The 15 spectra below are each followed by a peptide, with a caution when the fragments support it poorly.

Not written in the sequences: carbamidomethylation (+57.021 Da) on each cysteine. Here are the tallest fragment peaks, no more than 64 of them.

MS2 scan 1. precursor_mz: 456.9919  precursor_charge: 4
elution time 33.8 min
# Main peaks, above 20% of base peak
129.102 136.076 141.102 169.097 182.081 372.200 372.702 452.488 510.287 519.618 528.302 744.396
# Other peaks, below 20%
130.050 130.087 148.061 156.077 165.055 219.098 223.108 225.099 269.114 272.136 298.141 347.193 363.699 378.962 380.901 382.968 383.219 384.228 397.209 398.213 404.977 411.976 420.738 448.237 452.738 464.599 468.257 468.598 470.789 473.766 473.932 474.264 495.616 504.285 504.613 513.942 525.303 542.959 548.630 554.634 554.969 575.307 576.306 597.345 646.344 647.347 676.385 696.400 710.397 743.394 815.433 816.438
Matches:
  DRLGLRESKINHHSY	90%
Precursor neutral mass: 1823.938 Da
Matched peaks:
* 136.076 = Y immonium
* 182.081 = y1
* 269.114 = y2
* 272.136 = b2
* 420.738 = b7++
* 452.488 = parent-H2O++++
* 452.738 = parent-NH3++++
* 473.932 = b12+++
* 474.264 = b12+++ M+1
* 519.618 = b13+++
* 528.302 = b9++
* 548.630 = b14+++
* 710.397 = b12++

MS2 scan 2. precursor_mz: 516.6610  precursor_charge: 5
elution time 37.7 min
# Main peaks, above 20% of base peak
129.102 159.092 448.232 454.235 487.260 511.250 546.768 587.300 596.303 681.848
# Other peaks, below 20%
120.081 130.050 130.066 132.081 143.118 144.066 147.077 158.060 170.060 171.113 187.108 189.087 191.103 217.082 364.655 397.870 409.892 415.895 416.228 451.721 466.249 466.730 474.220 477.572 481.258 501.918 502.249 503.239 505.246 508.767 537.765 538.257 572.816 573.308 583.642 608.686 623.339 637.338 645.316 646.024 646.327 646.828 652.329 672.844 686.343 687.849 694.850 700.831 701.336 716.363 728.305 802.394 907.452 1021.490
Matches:
  DTKEIEDKKDSVVANTERSKDTA	90%
Precursor neutral mass: 2578.269 Da
Matched peaks:
* 143.118 = internal VA-CO
* 171.113 = internal VA
* 187.108 = internal SV
* 189.087 = a2
* 191.103 = y2
* 217.082 = b2
* 397.870 = y11+++
* 474.220 = b4
* 487.260 = internal RSKD
* 502.249 = y9-H2O++
* 511.250 = y9++
* 537.765 = y10-H2O++
* 538.257 = y10-NH3++
* 546.768 = y10++
* 583.642 = y16+++
* 587.300 = b5
* 596.303 = y11++
* 645.316 = b11++
* 686.343 = b12-NH3++
* 694.850 = b12++
* 802.394 = y15-NH3++
* 907.452 = y8
* 1021.490 = y9

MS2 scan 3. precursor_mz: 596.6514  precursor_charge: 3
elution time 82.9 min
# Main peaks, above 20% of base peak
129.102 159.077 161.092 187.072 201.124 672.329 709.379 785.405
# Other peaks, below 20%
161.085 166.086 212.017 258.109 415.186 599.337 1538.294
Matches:
  DALDKELSKVSLAAGEAA	90%
Precursor neutral mass: 1786.932 Da
Matched peaks:
* 159.077 = a2
* 161.092 = y2
* 187.072 = b2
* 201.124 = internal LS
* 258.109 = internal AGE
* 415.186 = b4
* 672.329 = b6
* 785.405 = b7

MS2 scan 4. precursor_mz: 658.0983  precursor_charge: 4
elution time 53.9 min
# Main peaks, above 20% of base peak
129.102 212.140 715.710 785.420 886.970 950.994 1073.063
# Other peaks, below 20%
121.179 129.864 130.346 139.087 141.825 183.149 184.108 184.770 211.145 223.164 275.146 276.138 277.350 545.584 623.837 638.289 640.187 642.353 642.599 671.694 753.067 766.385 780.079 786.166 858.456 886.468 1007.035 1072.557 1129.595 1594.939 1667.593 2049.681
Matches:
  M[Oxidation]KPLMLQGHERAITQIKYNREG	90%
Precursor neutral mass: 2628.364 Da
Matched peaks:
* 212.140 = b2-CH4SO
* 276.138 = b2
* 638.289 = y5
* 671.694 = y17+++
* 753.067 = y19+++
* 766.385 = y6
* 785.420 = y20+++
* 858.456 = b7
* 886.468 = y15++
* 1007.035 = y17++
* 1072.557 = y18++

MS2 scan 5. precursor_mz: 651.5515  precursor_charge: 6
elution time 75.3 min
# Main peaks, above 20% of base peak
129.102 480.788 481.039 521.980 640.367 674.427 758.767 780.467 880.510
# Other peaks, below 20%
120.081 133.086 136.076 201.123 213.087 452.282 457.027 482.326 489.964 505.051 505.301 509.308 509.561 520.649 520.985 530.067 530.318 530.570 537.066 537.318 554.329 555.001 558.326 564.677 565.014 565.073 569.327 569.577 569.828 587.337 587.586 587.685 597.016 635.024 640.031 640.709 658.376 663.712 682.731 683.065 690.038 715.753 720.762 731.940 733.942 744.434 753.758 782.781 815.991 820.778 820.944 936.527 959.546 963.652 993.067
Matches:
  DLKPAPPLRRERKPAPPPQEAPDVVADRRPPVILL	60%
Precursor neutral mass: 3903.265 Da
Matched peaks:
* 201.123 = a2
* 482.326 = y8++
* 520.649 = y14+++
* 520.985 = y14+++ M+1
* 587.337 = y16+++
* 640.709 = b17+++
* 674.427 = y12++
* 715.753 = b19+++
* 731.940 = y13++
* 758.767 = b20+++
* 780.467 = y14++
* 815.991 = y15++
* 880.510 = y16++
* 963.652 = y8
* 993.067 = y18++

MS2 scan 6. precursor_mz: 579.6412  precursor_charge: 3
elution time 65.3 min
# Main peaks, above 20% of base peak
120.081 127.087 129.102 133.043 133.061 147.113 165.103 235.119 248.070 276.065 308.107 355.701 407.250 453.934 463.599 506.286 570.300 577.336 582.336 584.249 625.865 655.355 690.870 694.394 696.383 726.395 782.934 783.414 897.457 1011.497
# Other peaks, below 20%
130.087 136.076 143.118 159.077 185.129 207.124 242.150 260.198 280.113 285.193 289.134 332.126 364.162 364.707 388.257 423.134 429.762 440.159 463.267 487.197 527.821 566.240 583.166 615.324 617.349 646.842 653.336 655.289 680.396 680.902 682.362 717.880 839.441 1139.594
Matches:
  DSARGKLLQLAPHEMA	90%
Precursor neutral mass: 1735.902 Da
Matched peaks:
* 332.126 = y3-H2O
* 355.701 = b7-H2O++
* 364.707 = b7++
* 487.197 = y4
* 566.240 = y5-H2O
* 577.336 = b11++
* 584.249 = y5
* 615.324 = b6
* 617.349 = b12-NH3++
* 625.865 = b12++
* 655.289 = y6
* 694.394 = b13++

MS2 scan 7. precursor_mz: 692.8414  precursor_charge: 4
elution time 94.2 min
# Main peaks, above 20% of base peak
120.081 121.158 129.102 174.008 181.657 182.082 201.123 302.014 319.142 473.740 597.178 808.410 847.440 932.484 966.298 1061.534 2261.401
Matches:
  DILRFGTEELFKEDEGKEEAIHY	90%
Precursor neutral mass: 2767.336 Da
Matched peaks:
* 120.081 = F immonium
* 182.082 = y1
* 201.123 = a2
* 319.142 = y2
* 473.740 = y8++
* 847.440 = b14++
* 932.484 = b8
* 1061.534 = b9

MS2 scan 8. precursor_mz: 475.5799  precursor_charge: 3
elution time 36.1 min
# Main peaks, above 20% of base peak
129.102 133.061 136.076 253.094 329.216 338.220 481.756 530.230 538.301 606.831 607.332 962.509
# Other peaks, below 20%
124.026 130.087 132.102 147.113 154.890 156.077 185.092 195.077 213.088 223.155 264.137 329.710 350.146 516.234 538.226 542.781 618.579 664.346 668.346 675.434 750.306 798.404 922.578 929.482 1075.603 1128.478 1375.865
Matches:
  PDHLGDDMRKLK	99%
Precursor neutral mass: 1423.718 Da
Matched peaks:
* 129.102 = y1-H2O
* 130.087 = y1-NH3
* 147.113 = y1
* 185.092 = a2
* 195.077 = b2-H2O
* 213.088 = b2
* 253.094 = internal DH
* 329.710 = y5-NH3++
* 338.220 = y5++
* 350.146 = b3
* 481.756 = y8++
* 538.301 = y9++
* 606.831 = y10++
* 607.332 = y10++ M+1
* 664.346 = y11++
* 675.434 = y5
* 750.306 = b7
* 962.509 = y8
* 1075.603 = y9

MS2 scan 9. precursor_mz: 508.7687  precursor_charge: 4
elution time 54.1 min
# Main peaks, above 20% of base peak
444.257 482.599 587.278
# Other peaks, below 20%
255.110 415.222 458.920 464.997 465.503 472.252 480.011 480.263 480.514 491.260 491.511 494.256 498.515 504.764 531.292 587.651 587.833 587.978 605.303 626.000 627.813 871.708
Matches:
  DRLSDDRLSRGLSSDRLA	90%
Precursor neutral mass: 2031.046 Da
Matched peaks:
* 255.110 = b2-NH3
* 444.257 = y12+++
* 472.252 = b4
* 480.011 = y17++++
* 480.263 = y17++++ M+1
* 480.514 = y17++++ M+2
* 482.599 = y13+++
* 491.260 = b13+++
* 531.292 = y10++
* 587.278 = b5
* 587.651 = y16+++
* 587.833 = y11++
* 627.813 = b11-NH3++

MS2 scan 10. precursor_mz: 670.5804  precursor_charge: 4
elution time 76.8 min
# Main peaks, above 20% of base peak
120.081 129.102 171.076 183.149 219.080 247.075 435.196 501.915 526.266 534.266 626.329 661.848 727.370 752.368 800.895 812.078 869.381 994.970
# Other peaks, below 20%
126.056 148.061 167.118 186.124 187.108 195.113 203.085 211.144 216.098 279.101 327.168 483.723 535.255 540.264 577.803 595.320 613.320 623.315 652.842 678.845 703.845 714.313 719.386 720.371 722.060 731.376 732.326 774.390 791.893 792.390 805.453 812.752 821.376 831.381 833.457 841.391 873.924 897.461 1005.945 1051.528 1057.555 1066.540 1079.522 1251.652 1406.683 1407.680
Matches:
  DMLEKDHPLPPPSRLSEAMGKAME	90%
Precursor neutral mass: 2678.292 Da
Matched peaks:
* 148.061 = y1
* 167.118 = internal PP-CO
* 183.149 = internal PL-CO
* 186.124 = internal GK
* 195.113 = internal PP
* 203.085 = internal AM
* 211.144 = internal PL
* 219.080 = a2
* 247.075 = b2
* 279.101 = y2
* 435.196 = b7++
* 483.723 = b8++
* 501.915 = y14+++
* 534.266 = y15+++
* 535.255 = y5
* 540.264 = b9++
* 703.845 = y13++
* 714.313 = b6-H2O
* 732.326 = b6
* 752.368 = y14++
* 791.893 = y15-H2O++
* 792.390 = y15-NH3++
* 800.895 = y15++
* 841.391 = a7
* 869.381 = b7
* 1051.528 = a9
* 1079.522 = b9
* 1406.683 = y13
* 1407.680 = y13 M+1

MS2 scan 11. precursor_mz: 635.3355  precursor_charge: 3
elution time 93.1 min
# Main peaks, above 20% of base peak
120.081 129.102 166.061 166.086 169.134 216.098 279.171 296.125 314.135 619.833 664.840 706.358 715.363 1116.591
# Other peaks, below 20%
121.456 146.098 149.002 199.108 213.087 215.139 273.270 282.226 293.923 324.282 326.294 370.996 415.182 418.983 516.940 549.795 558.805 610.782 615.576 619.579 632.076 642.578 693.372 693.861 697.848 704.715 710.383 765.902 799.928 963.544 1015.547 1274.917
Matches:
  DDSKKLSQITPDTPVLF	90%
Precursor neutral mass: 1902.985 Da
Matched peaks:
* 120.081 = F immonium
* 166.086 = y1
* 199.108 = internal TP
* 213.087 = internal PD
* 215.139 = internal IT
* 216.098 = internal SQ
* 279.171 = y2
* 296.125 = internal TPD-H2O
* 314.135 = internal TPD
* 415.182 = internal TPDT
* 549.795 = b10-H2O++
* 558.805 = b10++
* 664.840 = b12++
* 706.358 = b13-H2O++
* 715.363 = b13++
* 1015.547 = b9
* 1116.591 = b10

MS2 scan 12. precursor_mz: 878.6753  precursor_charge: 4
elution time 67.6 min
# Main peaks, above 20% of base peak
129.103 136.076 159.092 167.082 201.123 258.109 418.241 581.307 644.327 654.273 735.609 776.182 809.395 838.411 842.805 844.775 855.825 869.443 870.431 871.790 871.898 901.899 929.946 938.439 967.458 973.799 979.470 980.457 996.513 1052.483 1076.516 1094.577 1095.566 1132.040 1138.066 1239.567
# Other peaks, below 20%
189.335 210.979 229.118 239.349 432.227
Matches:
  DLSAKEPLYGKRTYDPPPGTSWNENNYGVRS	90%
Precursor neutral mass: 3510.672 Da
Matched peaks:
* 136.076 = Y immonium
* 159.092 = W immonium
* 201.123 = a2
* 229.118 = b2
* 418.241 = y4
* 581.307 = y5
* 644.327 = b6
* 809.395 = y7
* 869.443 = b15++
* 938.439 = y8
* 1052.483 = y9
* 1239.567 = y22-NH3++

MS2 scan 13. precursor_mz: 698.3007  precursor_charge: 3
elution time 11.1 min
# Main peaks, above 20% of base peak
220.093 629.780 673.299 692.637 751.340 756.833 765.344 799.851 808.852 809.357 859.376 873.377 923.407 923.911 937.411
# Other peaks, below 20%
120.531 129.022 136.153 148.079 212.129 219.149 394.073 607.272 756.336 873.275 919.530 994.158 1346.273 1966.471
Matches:
  DSQNERRSGNNSPSSEQNS	90%
Precursor neutral mass: 2091.880 Da
Matched peaks:
* 220.093 = y2
* 629.780 = b11++
* 673.299 = b12++
* 692.637 = parent-NH3+++
* 751.340 = y14-H2O++
* 756.336 = b14-H2O++
* 756.833 = b14-NH3++
* 765.344 = b14++
* 799.851 = b15-H2O++
* 808.852 = b15++
* 809.357 = b15++ M+1
* 873.377 = b16++
* 937.411 = b17++

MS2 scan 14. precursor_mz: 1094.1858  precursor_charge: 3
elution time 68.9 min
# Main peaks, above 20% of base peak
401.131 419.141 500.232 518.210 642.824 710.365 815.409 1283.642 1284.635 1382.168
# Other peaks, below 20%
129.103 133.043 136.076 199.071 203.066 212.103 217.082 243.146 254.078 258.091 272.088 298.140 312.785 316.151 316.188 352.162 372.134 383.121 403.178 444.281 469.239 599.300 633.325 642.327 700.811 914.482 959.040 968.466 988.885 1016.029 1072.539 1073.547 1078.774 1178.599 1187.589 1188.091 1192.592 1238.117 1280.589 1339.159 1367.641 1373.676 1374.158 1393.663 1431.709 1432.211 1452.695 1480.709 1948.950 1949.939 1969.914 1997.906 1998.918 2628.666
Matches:
  DSSEVSSNTTNEGSRVYALPNGTVPCNKPLS	90%
Precursor neutral mass: 3279.536 Da
Matched peaks:
* 133.043 = C(cam) immonium
* 136.076 = Y immonium
* 199.071 = internal SE-H2O
* 203.066 = b2
* 212.103 = internal PN
* 217.082 = internal SE
* 243.146 = internal NK
* 258.091 = internal PC
* 272.088 = b3-H2O
* 298.140 = internal SEV-H2O
* 316.151 = internal SEV
* 316.188 = y3
* 372.134 = internal PCN
* 401.131 = b4-H2O
* 403.178 = internal CNK
* 419.141 = b4
* 444.281 = y4
* 469.239 = internal PNGTV
* 500.232 = internal PCNK
* 518.210 = b5
* 633.325 = y12-H2O++
* 642.327 = y12++
* 642.824 = y12++ M+1
* 710.365 = internal PCNKPL
* 815.409 = y7
* 914.482 = y8
* 1072.539 = y10
* 1073.547 = y10 M+1
* 1178.599 = y22-H2O++
* 1187.589 = y22++
* 1188.091 = y22++ M+1
* 1238.117 = y23++
* 1283.642 = y12
* 1284.635 = y12 M+1
* 1382.168 = y26++
* 1431.709 = y27++
* 1432.211 = y27++ M+1
* 1969.914 = a19
* 1997.906 = b19
* 1998.918 = b19 M+1

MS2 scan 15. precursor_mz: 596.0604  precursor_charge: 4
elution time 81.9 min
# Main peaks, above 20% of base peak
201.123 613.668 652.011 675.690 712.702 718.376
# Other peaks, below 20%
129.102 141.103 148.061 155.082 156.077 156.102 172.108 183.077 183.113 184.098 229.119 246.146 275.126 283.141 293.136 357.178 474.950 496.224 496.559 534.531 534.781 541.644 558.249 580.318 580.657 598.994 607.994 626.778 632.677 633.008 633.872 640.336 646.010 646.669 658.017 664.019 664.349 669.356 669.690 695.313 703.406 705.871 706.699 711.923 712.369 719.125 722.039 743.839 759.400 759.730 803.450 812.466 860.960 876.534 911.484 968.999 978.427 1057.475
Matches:
  DLQADTDAERSFRKFRLIAE	99%
Precursor neutral mass: 2380.212 Da
Matched peaks:
* 148.061 = y1
* 201.123 = a2
* 229.119 = b2
* 357.178 = b3
* 474.950 = y11+++
* 541.644 = y13+++
* 558.249 = b10++
* 613.668 = y15+++
* 633.872 = y10++
* 652.011 = y16+++
* 675.690 = y17+++
* 703.406 = y11-NH3++
* 711.923 = y11++
* 718.376 = y18+++
* 803.450 = y13-NH3++
* 860.960 = y14-NH3++
* 876.534 = y7
* 911.484 = y15-NH3++

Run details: Organism(s): Trichoplusia ni. Conditions of this sample: strain: High Five cells; material: purified recombinant human UBR4/KCMF1/CALM1 complex with copurified insect proteins; extract: HisTrap affinity and size-exclusion purification. The proteins underwent Asp-N digestion. Recorded with HCD fragmentation (instrument: Orbitrap Exploris 480).